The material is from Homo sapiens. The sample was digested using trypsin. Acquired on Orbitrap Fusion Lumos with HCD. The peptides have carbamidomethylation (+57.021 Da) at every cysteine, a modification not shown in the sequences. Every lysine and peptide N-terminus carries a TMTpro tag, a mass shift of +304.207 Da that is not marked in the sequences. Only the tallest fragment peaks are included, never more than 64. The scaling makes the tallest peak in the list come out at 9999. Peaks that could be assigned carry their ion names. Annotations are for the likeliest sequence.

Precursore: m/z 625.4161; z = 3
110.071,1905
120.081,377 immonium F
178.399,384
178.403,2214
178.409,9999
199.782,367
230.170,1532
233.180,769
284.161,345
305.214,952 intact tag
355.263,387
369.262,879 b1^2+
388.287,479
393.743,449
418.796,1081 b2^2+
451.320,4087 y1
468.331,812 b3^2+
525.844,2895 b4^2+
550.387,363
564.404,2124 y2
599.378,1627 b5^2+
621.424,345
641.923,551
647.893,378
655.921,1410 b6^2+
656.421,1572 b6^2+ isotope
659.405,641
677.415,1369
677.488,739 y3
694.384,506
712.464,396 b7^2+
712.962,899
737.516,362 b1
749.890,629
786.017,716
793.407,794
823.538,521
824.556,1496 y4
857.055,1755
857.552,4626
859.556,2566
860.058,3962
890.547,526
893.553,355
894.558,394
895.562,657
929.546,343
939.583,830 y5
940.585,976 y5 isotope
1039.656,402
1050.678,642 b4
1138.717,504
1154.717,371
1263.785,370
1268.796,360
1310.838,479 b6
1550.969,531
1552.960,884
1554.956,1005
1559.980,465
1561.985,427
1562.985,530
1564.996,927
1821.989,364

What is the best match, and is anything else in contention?
KVVDFLLK [very high]

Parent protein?
Lysophosphatidylcholine acyltransferase 1 (LPCAT1, Q8NF37), residues 93 to 100.